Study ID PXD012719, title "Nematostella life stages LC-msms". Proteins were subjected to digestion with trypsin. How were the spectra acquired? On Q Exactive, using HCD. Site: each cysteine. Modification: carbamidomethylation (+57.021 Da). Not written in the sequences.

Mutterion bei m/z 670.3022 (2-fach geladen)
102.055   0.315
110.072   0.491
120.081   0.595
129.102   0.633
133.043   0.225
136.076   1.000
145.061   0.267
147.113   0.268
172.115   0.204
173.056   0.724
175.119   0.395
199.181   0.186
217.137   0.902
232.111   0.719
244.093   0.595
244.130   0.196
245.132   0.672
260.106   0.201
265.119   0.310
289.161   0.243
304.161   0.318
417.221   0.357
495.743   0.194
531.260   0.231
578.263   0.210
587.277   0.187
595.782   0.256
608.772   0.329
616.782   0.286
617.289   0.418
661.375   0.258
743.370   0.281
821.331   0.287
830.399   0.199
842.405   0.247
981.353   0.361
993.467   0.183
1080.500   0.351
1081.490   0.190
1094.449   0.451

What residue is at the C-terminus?
Arginine, R.

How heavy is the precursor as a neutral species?
1338.590 Da, calculated as (m/z − 1.00728) × 2.

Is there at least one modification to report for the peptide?
None.

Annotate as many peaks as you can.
[(175.12, "y1 +R"), (289.16, "y2 +N"), (743.37, "y6"), (830.40, "y7 +S"), (993.47, "y8 +Y"), (1080.50, "y9 +S"), (260.11, "b2 +CV"), (133.04, "a1"), (232.11, "a2"), (102.06, "immonium E"), (136.08, "immonium Y")]

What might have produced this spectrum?
CVSYSPEIDNR (secure)